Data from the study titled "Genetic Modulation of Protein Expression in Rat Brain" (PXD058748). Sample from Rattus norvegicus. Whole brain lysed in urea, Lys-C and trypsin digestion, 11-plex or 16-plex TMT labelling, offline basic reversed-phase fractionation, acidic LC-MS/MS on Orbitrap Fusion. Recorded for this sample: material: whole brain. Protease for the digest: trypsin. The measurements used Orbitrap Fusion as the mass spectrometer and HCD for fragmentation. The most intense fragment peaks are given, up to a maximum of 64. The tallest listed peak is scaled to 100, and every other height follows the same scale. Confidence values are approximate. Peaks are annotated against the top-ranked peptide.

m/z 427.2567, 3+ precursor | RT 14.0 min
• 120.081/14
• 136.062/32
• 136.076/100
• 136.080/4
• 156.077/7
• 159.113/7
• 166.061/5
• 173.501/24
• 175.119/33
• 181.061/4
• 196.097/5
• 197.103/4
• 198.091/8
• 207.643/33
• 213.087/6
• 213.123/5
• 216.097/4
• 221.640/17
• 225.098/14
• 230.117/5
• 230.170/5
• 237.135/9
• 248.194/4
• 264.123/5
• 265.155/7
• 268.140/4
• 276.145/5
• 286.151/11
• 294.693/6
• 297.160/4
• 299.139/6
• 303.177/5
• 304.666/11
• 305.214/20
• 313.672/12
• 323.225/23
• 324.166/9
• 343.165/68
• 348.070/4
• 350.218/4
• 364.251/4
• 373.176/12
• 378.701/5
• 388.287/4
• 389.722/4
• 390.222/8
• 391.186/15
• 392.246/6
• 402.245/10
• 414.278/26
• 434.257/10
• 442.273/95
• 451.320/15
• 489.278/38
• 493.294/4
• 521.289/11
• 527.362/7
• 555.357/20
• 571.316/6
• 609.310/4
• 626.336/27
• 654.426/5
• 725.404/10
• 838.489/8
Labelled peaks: 175.119 is y1 +R | 303.177 is y2 +Q | 402.245 is y3 +V | 489.278 is y4 +S | 626.336 is y5 +H | 313.672 is y5++ | 725.404 is y6 +V | 838.489 is y7 +L | 442.273 is b1 +(+304.21)-H | 221.640 is b1++ | 555.357 is b2 +L | 654.426 is b3 +V | 286.151 is y2-NH3 | 609.310 is y5-NH3 | 304.666 is y5-H2O++ | 414.278 is a1 | 527.362 is a2 | 324.166 is internal VHS | 350.218 is internal LVH | 305.214 is intact tag
Potential peptides:
* (+304.21)-HLVHSVQR 99%
Modifications: a TMTpro tag on the N-terminus
Chemical formula: C50[13C]7H95N17[15N]2O14
Theoretical neutral mass: 1278.7481 Da
Explained intensity: 41%
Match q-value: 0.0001
Taxon: Rattus norvegicus
Order not fixed by the main ion series: none